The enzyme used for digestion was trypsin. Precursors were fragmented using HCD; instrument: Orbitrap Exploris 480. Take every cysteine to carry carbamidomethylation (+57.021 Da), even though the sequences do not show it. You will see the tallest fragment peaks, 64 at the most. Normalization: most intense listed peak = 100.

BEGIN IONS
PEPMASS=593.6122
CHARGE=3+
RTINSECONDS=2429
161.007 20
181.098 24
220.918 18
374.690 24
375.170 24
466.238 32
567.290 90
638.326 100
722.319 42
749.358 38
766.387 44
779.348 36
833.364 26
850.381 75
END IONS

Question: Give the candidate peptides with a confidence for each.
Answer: DQQHNVGAYQATYQR (0.99)

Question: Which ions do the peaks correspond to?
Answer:
638.326  y5+
567.290  y4+
850.381  b8+
766.387  y6+
722.319  b6+
749.358  y6-NH3+
779.348  b7+
466.238  y3+
833.364  b8-NH3+
374.690  y6-H2O++

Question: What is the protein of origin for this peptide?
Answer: Class II aldolase/adducin N-terminal domain-containing protein (RvY_04238-1, A0A1D1V085, Ramazzottius varieornatus), residues 586 to 600; number of other genes with the same peptide: 1.